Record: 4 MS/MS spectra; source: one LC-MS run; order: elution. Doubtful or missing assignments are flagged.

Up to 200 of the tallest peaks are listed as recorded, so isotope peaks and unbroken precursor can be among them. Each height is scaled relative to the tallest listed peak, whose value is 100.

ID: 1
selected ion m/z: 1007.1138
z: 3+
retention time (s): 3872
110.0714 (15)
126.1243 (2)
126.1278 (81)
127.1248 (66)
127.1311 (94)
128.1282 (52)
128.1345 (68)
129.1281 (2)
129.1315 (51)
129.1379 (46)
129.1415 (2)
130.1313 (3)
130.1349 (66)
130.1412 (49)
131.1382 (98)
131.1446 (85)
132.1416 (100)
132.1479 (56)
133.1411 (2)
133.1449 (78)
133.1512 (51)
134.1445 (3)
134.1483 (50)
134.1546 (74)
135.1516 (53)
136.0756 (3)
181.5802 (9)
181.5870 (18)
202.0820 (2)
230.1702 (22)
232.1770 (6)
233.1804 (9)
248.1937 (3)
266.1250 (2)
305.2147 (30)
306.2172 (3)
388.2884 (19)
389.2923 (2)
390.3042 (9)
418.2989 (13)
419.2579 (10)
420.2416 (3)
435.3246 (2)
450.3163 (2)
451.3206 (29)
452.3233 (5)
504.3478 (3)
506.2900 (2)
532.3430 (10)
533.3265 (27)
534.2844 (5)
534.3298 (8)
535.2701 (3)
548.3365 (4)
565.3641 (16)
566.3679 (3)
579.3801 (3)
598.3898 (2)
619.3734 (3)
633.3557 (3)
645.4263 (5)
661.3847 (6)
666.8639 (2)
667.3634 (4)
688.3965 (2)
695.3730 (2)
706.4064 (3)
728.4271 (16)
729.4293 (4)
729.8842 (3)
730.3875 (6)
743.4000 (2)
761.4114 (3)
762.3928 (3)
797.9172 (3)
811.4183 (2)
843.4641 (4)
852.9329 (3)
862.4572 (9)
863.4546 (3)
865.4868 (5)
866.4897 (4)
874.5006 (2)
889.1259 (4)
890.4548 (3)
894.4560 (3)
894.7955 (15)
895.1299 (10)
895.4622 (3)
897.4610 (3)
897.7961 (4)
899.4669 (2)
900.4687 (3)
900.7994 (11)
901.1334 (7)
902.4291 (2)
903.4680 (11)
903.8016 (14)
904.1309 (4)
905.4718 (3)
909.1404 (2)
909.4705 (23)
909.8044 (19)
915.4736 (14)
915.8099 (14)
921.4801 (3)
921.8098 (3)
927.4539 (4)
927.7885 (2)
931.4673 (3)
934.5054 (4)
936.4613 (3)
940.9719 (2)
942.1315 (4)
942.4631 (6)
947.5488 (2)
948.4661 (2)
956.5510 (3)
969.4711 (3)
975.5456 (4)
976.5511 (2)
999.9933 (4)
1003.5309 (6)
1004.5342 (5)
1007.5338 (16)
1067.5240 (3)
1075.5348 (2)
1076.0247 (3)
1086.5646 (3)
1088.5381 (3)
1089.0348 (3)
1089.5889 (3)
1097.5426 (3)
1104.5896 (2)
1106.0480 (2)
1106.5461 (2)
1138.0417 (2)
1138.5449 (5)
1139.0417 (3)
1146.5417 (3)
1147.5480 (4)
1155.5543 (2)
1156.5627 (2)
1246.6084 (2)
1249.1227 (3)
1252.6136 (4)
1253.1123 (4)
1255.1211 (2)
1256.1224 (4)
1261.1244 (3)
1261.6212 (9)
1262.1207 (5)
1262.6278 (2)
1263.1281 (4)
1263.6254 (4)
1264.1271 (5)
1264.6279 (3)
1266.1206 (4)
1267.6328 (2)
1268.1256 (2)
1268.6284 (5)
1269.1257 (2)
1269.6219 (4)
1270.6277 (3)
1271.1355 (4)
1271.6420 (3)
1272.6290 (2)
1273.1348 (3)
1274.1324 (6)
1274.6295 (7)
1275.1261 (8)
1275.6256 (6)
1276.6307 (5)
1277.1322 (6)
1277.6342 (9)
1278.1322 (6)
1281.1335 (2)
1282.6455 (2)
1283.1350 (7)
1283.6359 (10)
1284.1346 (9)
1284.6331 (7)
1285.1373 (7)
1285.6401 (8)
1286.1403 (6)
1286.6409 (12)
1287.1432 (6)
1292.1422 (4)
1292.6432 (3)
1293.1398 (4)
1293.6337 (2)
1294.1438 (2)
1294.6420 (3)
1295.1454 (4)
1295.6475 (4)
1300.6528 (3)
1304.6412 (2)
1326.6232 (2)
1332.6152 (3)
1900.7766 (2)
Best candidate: (+304.21)-LDQSNINSRGS(+79.97)YTS(+79.97)S(+79.97)HYNK(+304.21)
Probability correct: 0.60
Other possibilities: (+304.21)-LDQSNINSRGS(+79.97)Y(+79.97)TSS(+79.97)HYNK(+304.21), 0.10; (+304.21)-LDQSNINS(+79.97)RGSYTS(+79.97)S(+79.97)HYNK(+304.21), 0.05; (+304.21)-LDQSNINSRGS(+79.97)YT(+79.97)SS(+79.97)HYNK(+304.21), 0.05
Positional isomers that this scan does not fully resolve.
Precursor neutral mass: 3018.320 Da
Marked peaks, taking the likeliest candidate:
  451.32 y1
  565.36 y2
  728.43 y3
  865.49 y4
  418.30 b1
  533.33 b2
  661.38 b3
  862.46 b5
  975.55 b6
  1089.59 b7
  666.86 b9++
  695.37 b10++
  548.34 y2-NH3
  934.51 y5-H3PO4
  729.88 b11-H3PO4++
  811.42 b12-H3PO4++
  390.30 a1
  947.55 a6
  110.07 imm. H
  136.08 imm. Y
  305.21 intact tag
  126.12 reporter ion
  126.13 reporter ion
  127.12 reporter ion
  127.13 reporter ion
  128.13 reporter ion
  128.13 reporter ion
  129.13 reporter ion
  129.13 reporter ion
  129.14 reporter ion
  129.14 reporter ion
  130.13 reporter ion
  130.13 reporter ion
  130.14 reporter ion
  131.14 reporter ion
  131.14 reporter ion
  132.14 reporter ion
  132.15 reporter ion
  133.14 reporter ion
  133.14 reporter ion
  133.15 reporter ion
  134.14 reporter ion
  134.15 reporter ion
  134.15 reporter ion
  135.15 reporter ion
  306.22 intact tag isotope
  452.32 y1 isotope
  534.33 b2 isotope
  566.37 y2 isotope
  729.43 y3 isotope
  730.39 b11-H3PO4++ isotope
  863.45 b5 isotope
  866.49 y4 isotope
  976.55 b6 isotope

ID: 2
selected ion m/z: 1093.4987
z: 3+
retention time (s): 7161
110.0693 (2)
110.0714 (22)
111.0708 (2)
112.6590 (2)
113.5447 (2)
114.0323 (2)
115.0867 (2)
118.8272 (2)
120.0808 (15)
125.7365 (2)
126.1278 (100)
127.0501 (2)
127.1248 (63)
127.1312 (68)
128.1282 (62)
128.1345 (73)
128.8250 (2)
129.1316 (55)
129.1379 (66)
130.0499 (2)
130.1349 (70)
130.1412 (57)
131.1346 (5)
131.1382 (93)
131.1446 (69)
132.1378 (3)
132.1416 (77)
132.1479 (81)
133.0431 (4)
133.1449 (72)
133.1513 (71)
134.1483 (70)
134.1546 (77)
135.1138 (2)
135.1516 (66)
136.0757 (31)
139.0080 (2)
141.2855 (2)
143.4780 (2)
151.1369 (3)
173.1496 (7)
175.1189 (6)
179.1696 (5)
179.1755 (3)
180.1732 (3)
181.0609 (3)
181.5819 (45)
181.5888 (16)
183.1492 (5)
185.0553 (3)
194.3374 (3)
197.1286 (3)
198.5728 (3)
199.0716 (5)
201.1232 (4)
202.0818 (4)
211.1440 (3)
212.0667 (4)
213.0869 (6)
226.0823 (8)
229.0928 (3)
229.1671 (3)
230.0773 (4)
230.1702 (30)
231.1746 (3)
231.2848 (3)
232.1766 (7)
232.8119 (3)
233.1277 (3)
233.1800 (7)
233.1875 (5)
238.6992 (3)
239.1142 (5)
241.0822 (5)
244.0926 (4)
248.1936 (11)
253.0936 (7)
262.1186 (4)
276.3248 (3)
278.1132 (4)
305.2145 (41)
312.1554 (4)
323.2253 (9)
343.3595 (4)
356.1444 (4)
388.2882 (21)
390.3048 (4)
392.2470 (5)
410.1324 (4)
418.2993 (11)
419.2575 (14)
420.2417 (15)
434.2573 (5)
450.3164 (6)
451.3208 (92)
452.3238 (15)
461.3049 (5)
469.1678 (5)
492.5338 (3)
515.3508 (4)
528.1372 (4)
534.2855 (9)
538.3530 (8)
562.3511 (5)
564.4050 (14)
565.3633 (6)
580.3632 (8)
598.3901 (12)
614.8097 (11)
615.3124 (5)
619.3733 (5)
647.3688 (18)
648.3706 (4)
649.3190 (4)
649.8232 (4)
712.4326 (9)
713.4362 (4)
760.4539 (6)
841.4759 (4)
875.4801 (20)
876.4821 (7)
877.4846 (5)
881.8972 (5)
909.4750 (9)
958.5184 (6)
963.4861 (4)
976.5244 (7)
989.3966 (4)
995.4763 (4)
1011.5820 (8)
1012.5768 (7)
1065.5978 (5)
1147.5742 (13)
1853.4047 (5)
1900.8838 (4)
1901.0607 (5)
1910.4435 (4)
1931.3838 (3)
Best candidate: (+304.21)-DNLLDTHDS(+79.97)FDSDYEN(+0.98)GLENFK(+304.21) as its M+1 isotope
Probability correct: 0.55
Other possibilities: (+304.21)-DNLLDTHDS(+79.97)FDSDYENGLENFK(+304.21) as its M+2 isotope, 0.25
The extra dalton could be deamidation or an isotope peak.
Precursor neutral mass: 3277.474 Da (M+1 peak)
Marked peaks, taking the likeliest candidate:
  451.32 y1
  598.39 y2
  712.43 y3
  841.48 y4
  1011.58 y6
  420.24 b1
  534.29 b2
  647.37 b3
  760.45 b4
  875.48 b5
  976.52 b6
  614.81 b8++
  958.52 b6-H2O
  649.32 b9-H3PO4++
  392.25 a1
  619.37 a3
  469.17 int. DTHD
  110.07 imm. H
  120.08 imm. F
  136.08 imm. Y
  305.21 intact tag
  126.13 reporter ion
  127.12 reporter ion
  127.13 reporter ion
  128.13 reporter ion
  128.13 reporter ion
  129.13 reporter ion
  129.14 reporter ion
  130.13 reporter ion
  130.14 reporter ion
  131.13 reporter ion
  131.14 reporter ion
  131.14 reporter ion
  132.14 reporter ion
  132.14 reporter ion
  132.15 reporter ion
  133.14 reporter ion
  133.15 reporter ion
  134.15 reporter ion
  134.15 reporter ion
  135.15 reporter ion
  452.32 y1 isotope
  615.31 b8++ isotope
  648.37 b3 isotope
  649.82 b9-H3PO4++ isotope
  713.44 y3 isotope
  876.48 b5 isotope
  877.48 b5 2nd isotope
  1012.58 y6 isotope

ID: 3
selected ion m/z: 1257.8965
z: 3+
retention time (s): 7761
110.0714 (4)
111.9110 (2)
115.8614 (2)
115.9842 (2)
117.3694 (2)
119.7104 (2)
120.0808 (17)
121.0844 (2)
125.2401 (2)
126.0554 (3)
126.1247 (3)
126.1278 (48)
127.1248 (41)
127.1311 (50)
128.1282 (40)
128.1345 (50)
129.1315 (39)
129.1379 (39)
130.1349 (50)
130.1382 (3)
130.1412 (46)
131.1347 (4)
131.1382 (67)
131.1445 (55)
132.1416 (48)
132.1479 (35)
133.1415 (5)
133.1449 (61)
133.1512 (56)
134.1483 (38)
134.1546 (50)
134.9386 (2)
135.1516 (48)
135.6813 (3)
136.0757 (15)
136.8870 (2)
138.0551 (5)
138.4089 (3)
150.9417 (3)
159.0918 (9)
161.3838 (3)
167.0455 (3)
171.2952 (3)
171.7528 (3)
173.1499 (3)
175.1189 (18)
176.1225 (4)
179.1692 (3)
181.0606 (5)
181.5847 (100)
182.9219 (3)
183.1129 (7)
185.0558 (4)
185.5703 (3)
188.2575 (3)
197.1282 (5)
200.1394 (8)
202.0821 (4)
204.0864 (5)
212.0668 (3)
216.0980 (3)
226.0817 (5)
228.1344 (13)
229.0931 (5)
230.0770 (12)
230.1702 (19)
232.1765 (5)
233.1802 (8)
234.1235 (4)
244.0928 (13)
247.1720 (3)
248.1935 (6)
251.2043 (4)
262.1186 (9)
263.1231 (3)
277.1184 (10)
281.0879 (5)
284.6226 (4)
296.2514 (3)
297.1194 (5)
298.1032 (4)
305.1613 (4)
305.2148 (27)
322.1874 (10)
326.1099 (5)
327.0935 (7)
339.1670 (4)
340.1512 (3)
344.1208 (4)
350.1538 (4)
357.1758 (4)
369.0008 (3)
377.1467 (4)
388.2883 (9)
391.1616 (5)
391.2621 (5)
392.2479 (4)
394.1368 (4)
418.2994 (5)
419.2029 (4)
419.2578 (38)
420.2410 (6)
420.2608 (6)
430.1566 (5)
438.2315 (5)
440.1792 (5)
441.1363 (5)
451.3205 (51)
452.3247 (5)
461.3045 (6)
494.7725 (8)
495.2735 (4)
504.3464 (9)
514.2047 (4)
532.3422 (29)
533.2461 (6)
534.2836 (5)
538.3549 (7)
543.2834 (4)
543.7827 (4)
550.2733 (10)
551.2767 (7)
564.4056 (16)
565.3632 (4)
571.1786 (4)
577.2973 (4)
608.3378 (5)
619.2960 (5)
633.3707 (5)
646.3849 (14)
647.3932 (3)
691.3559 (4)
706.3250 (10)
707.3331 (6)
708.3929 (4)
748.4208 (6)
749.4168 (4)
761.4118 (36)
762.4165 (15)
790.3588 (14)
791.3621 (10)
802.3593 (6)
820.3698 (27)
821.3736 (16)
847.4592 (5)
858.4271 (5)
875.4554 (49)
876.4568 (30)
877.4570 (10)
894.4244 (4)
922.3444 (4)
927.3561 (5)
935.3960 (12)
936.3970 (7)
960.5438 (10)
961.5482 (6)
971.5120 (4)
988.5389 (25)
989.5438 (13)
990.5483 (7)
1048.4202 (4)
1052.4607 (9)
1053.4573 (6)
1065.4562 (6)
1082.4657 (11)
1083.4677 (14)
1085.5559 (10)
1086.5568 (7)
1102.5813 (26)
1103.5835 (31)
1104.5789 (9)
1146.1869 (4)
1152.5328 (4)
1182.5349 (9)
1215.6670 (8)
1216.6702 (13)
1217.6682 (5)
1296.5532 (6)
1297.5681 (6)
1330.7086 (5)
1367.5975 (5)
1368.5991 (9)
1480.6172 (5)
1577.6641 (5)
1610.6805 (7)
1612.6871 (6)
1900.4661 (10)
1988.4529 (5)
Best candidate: (+304.21)-NINDNININNDNFEINEADVFDNSS(+79.97)NNFR as its M+2 isotope
Probability correct: 0.75
Other possibilities: (+304.21)-NINDNININ(+0.98)NDNFEINEADVFDNS(+79.97)SNNFR as its M+1 isotope, 0.10; (+304.21)-NINDNININNDNFEINEADVFDNS(+79.97)SNNFR as its M+2 isotope, 0.05
Precursor neutral mass: 3770.668 Da (M+2 peak)
Marked peaks, taking the likeliest candidate:
  175.12 y1
  322.19 y2
  550.27 y4
  419.26 b1
  532.34 b2
  646.38 b3
  761.41 b4
  875.46 b5
  988.54 b6
  1102.58 b7
  1215.67 b8
  305.16 y2-NH3
  419.20 y3-NH3
  533.25 y4-NH3
  619.30 y5-H3PO4
  706.33 y6-H3PO4
  820.37 y7-H3PO4
  935.40 y8-H3PO4
  1082.47 y9-H3PO4
  1296.55 y11-H3PO4
  1367.60 y12-H3PO4
  1610.68 y14-H3PO4
  858.43 b5-NH3
  971.51 b6-NH3
  1085.56 b7-NH3
  391.26 a1
  504.35 a2
  847.46 a5
  960.54 a6
  339.17 int. EIN-H2O
  344.12 int. NDN
  357.18 int. EIN
  377.15 int. DNF
  391.16 int. NFE
  430.16 int. NEAD
  120.08 imm. F
  305.21 intact tag
  126.12 reporter ion
  126.13 reporter ion
  127.12 reporter ion
  127.13 reporter ion
  128.13 reporter ion
  128.13 reporter ion
  129.13 reporter ion
  129.14 reporter ion
  130.13 reporter ion
  130.14 reporter ion
  130.14 reporter ion
  131.13 reporter ion
  131.14 reporter ion
  131.14 reporter ion
  132.14 reporter ion
  132.15 reporter ion
  133.14 reporter ion
  133.14 reporter ion
  133.15 reporter ion
  134.15 reporter ion
  134.15 reporter ion
  135.15 reporter ion
  121.08 imm. F isotope
  176.12 y1 isotope
  420.26 b1 isotope
  551.28 y4 isotope
  647.39 b3 isotope
  707.33 y6-H3PO4 isotope
  762.42 b4 isotope
  821.37 y7-H3PO4 isotope
  876.46 b5 isotope
  877.46 b5 2nd isotope
  936.40 y8-H3PO4 isotope
  961.55 a6 isotope
  989.54 b6 isotope
  990.55 b6 2nd isotope
  1083.47 y9-H3PO4 isotope
  1086.56 b7-NH3 isotope
  1103.58 b7 isotope
  1104.58 b7 2nd isotope
  1216.67 b8 isotope
  1217.67 b8 2nd isotope
  1368.60 y12-H3PO4 isotope

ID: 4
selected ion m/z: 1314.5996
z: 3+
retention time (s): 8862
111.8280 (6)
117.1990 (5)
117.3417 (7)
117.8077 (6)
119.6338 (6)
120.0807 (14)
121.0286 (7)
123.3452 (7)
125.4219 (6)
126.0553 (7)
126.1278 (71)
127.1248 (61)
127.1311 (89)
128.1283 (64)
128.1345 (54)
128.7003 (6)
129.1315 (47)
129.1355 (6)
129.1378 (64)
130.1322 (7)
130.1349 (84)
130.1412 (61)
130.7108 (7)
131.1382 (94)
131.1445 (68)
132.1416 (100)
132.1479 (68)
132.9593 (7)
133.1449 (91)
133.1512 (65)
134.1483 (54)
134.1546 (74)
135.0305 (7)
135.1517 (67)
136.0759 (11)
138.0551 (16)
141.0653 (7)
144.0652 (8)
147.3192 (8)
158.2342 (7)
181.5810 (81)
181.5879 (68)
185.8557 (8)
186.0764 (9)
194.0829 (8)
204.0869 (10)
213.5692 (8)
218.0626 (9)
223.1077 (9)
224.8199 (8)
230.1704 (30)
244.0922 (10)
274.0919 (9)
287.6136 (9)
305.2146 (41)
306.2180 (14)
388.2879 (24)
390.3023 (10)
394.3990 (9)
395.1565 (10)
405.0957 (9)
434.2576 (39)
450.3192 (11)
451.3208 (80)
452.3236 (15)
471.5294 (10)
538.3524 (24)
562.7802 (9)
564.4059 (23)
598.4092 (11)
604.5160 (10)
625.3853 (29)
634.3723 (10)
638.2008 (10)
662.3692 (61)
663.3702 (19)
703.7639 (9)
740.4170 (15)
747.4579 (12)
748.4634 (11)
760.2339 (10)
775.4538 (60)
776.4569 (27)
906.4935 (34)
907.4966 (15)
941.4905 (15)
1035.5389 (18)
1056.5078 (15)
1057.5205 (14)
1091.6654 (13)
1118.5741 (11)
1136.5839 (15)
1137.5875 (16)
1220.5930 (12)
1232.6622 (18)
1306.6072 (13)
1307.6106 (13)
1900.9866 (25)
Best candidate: (+304.21)-EVELMETIENLS(+79.97)DDIGSNNFSYDSNDSSK(+304.21) as its M+1 isotope
Probability correct: 0.50
Other possibilities: (+304.21)-EVELMETIENLSDDIGS(+79.97)NNFSYDSNDSSK(+304.21) as its M+1 isotope, 0.30
Positional isomers that this scan does not fully resolve.
Precursor neutral mass: 3940.777 Da (M+1 peak)
Marked peaks, taking the likeliest candidate:
  451.32 y1
  538.35 y2
  625.39 y3
  740.42 y4
  941.49 y6
  1056.51 y7
  1306.61 y9
  434.26 b1
  662.37 b3
  775.45 b4
  906.49 b5
  1035.54 b6
  1136.58 b7
  1118.57 b7-H2O
  634.37 a3
  747.46 a4
  244.09 int. EN
  120.08 imm. F
  136.08 imm. Y
  305.21 intact tag
  126.13 reporter ion
  127.12 reporter ion
  127.13 reporter ion
  128.13 reporter ion
  128.13 reporter ion
  129.13 reporter ion
  129.14 reporter ion
  129.14 reporter ion
  130.13 reporter ion
  130.13 reporter ion
  130.14 reporter ion
  131.14 reporter ion
  131.14 reporter ion
  132.14 reporter ion
  132.15 reporter ion
  133.14 reporter ion
  133.15 reporter ion
  134.15 reporter ion
  134.15 reporter ion
  135.15 reporter ion
  306.22 intact tag isotope
  452.32 y1 isotope
  663.37 b3 isotope
  748.46 a4 isotope
  776.46 b4 isotope
  907.50 b5 isotope
  1057.52 y7 isotope
  1137.59 b7 isotope
  1307.61 y9 isotope

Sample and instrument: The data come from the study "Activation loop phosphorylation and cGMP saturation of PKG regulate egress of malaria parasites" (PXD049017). The sample was obtained from Plasmodium falciparum 3D7. Saponin-lysed schizonts, urea extraction, LysC/trypsin digestion, TMTpro 18-plex labelling, SMOAC (TiO2 and Fe-NTA) phosphopeptide enrichment, high-pH reversed-phase fractionation; nanoLC on 50 cm EASY-Spray column, Orbitrap DDA with HCD MS2 and SPS MS3. Recorded for this sample: strain: 3D7; material: schizonts; treatment: compound 2 for 2 h then washout for 15 min; extract: phosphopeptides (SMOAC TiO2 and Fe-NTA), high pH reversed-phase fraction; tmt mix: PKG-GFP control, pkg T695A and pkg T695E lines (rapamycin treated), 3 biological x 2 technical replicates; fraction: 4. Protease: trypsin. Instrument: Orbitrap Eclipse, HCD.